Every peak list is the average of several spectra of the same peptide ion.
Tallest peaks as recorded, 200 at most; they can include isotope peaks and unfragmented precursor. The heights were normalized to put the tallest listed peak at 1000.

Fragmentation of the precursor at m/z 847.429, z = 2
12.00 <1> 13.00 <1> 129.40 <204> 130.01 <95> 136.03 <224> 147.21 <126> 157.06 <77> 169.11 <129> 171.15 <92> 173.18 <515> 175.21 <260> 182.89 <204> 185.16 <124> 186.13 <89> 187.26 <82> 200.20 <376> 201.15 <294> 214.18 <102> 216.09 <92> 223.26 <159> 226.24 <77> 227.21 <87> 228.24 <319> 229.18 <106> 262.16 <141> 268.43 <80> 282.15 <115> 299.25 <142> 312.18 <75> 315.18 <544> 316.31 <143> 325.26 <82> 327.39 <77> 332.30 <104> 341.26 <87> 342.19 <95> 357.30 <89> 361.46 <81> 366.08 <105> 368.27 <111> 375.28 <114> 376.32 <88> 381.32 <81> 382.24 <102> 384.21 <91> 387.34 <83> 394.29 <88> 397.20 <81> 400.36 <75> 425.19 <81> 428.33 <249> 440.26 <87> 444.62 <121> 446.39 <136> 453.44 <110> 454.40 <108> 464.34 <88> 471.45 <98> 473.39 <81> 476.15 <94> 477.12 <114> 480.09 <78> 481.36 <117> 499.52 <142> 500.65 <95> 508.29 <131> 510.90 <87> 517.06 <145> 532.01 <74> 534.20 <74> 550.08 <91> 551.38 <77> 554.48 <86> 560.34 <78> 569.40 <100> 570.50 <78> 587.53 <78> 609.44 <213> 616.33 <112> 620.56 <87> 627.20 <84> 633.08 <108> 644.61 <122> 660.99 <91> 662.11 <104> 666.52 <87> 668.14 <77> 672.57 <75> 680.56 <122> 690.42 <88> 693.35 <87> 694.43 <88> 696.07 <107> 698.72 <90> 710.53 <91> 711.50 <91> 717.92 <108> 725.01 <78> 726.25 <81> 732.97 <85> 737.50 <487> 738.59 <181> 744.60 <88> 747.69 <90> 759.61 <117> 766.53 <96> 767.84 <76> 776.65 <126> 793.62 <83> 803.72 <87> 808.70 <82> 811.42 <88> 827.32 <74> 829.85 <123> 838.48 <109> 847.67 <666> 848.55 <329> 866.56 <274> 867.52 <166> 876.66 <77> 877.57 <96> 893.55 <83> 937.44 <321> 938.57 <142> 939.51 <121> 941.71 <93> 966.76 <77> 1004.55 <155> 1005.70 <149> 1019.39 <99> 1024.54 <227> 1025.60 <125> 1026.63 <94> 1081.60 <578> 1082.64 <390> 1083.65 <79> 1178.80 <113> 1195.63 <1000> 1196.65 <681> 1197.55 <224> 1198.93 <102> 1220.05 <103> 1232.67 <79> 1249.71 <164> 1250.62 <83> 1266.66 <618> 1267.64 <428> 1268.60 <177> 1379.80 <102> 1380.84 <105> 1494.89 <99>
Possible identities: {"TVNLANGSAEGAYALSR": "99%"}
Formula: C71H116N22O26
Matched peaks:
136.03	imm. Y
157.06	y1-H2O
173.18	a2
175.21	y1
201.15	b2
262.16	y2
315.18	b3
357.30	y3-H2O
375.28	y3
400.36	a4
428.33	b4
446.39	y4
481.36	b5-H2O
609.44	y5
680.56	y6
690.42	y14 2+
737.50	y7
738.59	y7 iso1
811.42	b9-NH3
838.48	p-H2O 2+
866.56	y8
867.52	y8 iso1
937.44	y9
938.57	y9 iso1
1024.54	y10
1025.60	y10 iso1
1081.60	y11
1082.64	y11 iso1
1195.63	y12
1196.65	y12 iso1
1266.66	y13
1267.64	y13 iso1
1379.80	y14
1380.84	y14 iso1

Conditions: Sample species: Zea mays. Precursors were fragmented using HCD. Fragment tolerance: 0.5 m/z.